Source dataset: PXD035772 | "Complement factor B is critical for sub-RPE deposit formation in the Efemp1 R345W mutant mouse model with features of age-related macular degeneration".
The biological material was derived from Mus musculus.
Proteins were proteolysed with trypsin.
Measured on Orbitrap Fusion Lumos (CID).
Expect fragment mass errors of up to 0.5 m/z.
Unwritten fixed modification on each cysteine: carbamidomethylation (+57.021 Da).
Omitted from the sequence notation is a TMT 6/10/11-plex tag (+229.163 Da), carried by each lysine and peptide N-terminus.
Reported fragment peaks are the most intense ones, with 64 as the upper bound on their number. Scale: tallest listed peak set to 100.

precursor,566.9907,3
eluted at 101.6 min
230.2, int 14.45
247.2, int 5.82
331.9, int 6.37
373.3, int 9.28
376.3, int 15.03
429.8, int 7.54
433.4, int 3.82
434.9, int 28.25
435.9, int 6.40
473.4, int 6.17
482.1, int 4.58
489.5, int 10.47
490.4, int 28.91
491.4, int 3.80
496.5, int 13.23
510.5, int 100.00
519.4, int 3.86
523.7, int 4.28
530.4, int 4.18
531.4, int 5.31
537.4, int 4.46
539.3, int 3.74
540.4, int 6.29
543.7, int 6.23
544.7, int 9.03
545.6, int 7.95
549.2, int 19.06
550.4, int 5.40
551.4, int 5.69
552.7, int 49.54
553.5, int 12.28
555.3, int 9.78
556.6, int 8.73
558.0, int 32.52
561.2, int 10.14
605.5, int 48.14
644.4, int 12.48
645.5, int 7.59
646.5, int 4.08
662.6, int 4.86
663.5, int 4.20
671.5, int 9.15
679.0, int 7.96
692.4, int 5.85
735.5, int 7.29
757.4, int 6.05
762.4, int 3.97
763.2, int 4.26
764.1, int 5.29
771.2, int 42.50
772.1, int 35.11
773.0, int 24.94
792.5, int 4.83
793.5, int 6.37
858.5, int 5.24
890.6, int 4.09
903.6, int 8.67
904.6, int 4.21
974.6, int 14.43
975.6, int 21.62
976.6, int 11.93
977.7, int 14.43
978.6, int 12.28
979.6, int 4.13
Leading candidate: LYRFPTSDNK (prob. 0.99)
Modified residues: only the fixed ones
Elemental formula: C72[13C]8H125N17[15N]2O21
Calculated monoisotopic mass: 1697.9507 Da
Mass error: -0.2 ppm
Explained intensity: 31%
Bond coverage: 7 of 9
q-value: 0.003
Protein: Type II inositol 3,4-bisphosphate 4-phosphatase (Inpp4b, Q6P1Y8)
Organism: Mus musculus
Annotated peaks: 376.3 y1; 490.4 y2; 692.4 y4; 793.5 y5; 890.6 y6; 519.4 y7++; 679.0 y9++; 473.4 y2-NH3; 510.5 y7-H2O++; 644.4 b3-H2O; 792.5 b4-NH3; 605.5 y3 or b8++; 561.2 p-H2O+++; 491.4 y2 M+1